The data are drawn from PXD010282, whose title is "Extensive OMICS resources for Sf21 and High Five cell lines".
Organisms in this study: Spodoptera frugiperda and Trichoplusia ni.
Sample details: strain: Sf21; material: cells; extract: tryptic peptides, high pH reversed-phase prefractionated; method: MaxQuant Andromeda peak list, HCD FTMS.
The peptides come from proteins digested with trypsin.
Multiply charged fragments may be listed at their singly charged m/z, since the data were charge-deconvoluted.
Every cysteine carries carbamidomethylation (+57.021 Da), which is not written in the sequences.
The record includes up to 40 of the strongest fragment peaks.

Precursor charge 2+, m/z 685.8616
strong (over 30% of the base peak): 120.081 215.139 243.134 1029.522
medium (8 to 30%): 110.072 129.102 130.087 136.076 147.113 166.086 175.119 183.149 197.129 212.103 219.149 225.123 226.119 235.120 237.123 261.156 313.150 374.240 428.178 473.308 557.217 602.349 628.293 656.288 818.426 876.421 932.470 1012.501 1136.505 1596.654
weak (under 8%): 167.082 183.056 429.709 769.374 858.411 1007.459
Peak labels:
147.113 y1
261.156 y2
374.240 y3
473.308 y4
602.349 y5
818.426 y7
932.470 y8
1029.522 y9
243.134 b2
769.374 b7
129.102 y1-H2O
130.087 y1-NH3
1012.501 y9-NH3
225.123 b2-H2O
215.139 a2
197.129 internal VP
212.103 internal PN
313.150 internal PNT
428.178 internal PNTD
557.217 internal PNTDE
656.288 internal PNTDEV
Proposed peptides:
#1 ELVPNTDEVLNK, 99%
Mods: none
Formula: C59H99N15O22
Precursor error: -0.2 ppm
From protein: SFRICE_009896 (SFRICE_009896, A0A2H1WXX7)
Protein's organism: Spodoptera frugiperda
Measured neutral mass: 1369.709 Da
Order not fixed by the main ion series: E1-L2, T6-D7